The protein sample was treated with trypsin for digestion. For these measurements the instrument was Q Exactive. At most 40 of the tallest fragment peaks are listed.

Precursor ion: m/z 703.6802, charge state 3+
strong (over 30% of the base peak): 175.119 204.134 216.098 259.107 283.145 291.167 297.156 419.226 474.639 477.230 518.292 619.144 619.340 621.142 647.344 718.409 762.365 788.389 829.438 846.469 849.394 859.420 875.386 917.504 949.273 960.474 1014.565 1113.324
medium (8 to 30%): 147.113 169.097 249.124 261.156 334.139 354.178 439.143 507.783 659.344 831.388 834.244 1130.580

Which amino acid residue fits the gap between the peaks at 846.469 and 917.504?
The match is alanine (A): gap 71.035, residue mass 71.037.

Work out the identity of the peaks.
* 147.113 = y1
* 204.134 = y2
* 261.156 = y3
* 419.226 = y5
* 518.292 = y6
* 619.340 = y7
* 718.409 = y8
* 846.469 = y9
* 917.504 = y10
* 1014.565 = y11
* 507.783 = y11^2+
* 875.386 = b8
* 829.438 = y9-NH3
* 216.098 = int(GTG)
* 297.156 = int(PAQ)
* 354.178 = int(GPAQ)

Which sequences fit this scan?
FAQENGLDYGPAQVTVGTGGK
Assignment confidence: 99%

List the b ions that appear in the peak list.
b8.

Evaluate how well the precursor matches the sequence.
The error is +0.6 ppm relative to the theoretical m/z of 703.6798.

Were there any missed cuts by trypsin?
None were missed.